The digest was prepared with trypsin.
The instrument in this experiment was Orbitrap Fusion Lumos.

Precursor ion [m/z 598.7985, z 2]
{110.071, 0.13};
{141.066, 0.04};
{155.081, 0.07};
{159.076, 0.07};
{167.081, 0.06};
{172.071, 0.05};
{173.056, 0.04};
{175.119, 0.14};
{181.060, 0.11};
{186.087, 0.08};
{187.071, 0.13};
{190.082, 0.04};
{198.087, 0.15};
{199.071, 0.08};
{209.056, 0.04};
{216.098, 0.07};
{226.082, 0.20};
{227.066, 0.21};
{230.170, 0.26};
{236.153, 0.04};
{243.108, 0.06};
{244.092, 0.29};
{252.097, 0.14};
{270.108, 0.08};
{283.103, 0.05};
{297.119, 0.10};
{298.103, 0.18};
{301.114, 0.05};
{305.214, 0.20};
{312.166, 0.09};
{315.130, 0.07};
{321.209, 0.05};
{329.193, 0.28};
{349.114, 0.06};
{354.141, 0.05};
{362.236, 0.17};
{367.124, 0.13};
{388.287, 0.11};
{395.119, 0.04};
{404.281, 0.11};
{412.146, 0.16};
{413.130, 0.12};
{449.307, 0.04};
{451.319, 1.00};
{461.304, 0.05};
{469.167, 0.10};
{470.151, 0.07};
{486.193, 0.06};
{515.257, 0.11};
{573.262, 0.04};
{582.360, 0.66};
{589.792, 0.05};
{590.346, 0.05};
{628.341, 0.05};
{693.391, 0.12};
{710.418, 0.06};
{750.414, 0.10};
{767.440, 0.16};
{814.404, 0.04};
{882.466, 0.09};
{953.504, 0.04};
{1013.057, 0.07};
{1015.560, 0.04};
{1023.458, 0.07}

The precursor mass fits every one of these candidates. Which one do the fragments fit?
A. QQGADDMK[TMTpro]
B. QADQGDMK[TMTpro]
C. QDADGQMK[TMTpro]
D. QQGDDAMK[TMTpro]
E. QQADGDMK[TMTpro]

Answer: C (QDADGQMK[TMTpro]). Matched b and y ions stand at 2 for A, 4 for B, 8 for C, 2 for D and 2 for E.

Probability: 0.99
Labelled peaks:
| m/z | ion |
|---|---|
| 451.319 | y1 +K[TMTpro] |
| 582.360 | y2 +M |
| 710.418 | y3 +Q |
| 767.440 | y4 +G |
| 882.466 | y5 +D |
| 953.504 | y6 +A |
| 244.092 | b2 +QD |
| 315.130 | b3 +A |
| 693.391 | y3-NH3 |
| 750.414 | y4-NH3 |
| 226.082 | b2-H2O |
| 227.066 | b2-NH3 |
| 297.119 | b3-H2O |
| 298.103 | b3-NH3 |
| 412.146 | b4-H2O |
| 413.130 | b4-NH3 |
| 469.167 | b5-H2O |
| 470.151 | b5-NH3 |
| 216.098 | a2 |
| 589.792 | precursor-H2O^2+ |
| 159.076 | internal DA-CO |
| 173.056 | internal DG |
| 186.087 | internal GQ |
| 187.071 | internal DA |
| 301.114 | internal DGQ |
| 305.214 | intact tag |